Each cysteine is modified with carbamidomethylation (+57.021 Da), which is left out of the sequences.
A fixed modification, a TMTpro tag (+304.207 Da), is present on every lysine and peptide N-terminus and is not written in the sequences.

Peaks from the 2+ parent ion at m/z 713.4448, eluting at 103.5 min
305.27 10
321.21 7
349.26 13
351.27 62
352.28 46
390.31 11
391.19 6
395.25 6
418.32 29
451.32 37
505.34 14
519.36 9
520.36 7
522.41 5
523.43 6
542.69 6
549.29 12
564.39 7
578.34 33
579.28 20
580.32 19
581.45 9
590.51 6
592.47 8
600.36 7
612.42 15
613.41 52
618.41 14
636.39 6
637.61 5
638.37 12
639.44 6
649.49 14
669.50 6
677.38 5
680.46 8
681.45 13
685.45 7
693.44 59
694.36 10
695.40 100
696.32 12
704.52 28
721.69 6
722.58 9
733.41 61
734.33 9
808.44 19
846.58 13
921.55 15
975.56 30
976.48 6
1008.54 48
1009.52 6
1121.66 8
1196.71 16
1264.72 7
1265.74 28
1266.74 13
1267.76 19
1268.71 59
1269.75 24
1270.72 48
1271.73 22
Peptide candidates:
1. LSLDLEK (99%)
Modifications: only the fixed ones | Bond coverage: 6 of 6 | Species: Homo sapiens | Neutral mass: 1424.875 Da | Order not shown by the fragments: none
Peak identities: {"451.32": "y(1)", "580.32": "y(2)", "693.44": "y(3)", "808.44": "y(4)", "921.55": "y(5)", "1008.54": "y(6)", "418.32": "b(1)", "505.34": "b(2)", "618.41": "b(3)", "733.41": "b(4)", "846.58": "b(5)", "975.56": "b(6)", "600.36": "b(3)-H2O", "390.31": "a(1)", "590.51": "a(3)", "704.52": "parent-H2O^2+", "581.45": "y(2) iso1", "694.36": "y(3) iso1", "734.33": "b(4) iso1", "976.48": "b(6) iso1", "1009.52": "y(6) iso1"}

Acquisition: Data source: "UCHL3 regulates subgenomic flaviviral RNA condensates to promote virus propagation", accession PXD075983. The sample comes from Homo sapiens. The study asks which host proteins associate with Zika virus subgenomic flaviviral RNA (sfRNA) during infection. HEK293 cells expressing a BoxB-tagged sfRNA or a control RNA motif together with the BASU biotin ligase were infected with Zika virus or mock-infected, and biotinylated proteins were captured on streptavidin and quantified by isobaric-labelled LC-MS/MS. Sample details: strain: HEK293; material: streptavidin pulldown of cell lysate; extract: biotinylated proteins (BASU proximity labelling, streptavidin enrichment); mixed conditions: ZIKV sfRNA-BoxB or control RNA motif, Zika virus or mock infection. The protein sample was treated with trypsin for digestion. Instrument: Q Exactive HF, CID. Low-resolution MS/MS; allow 0.5 m/z on fragment masses.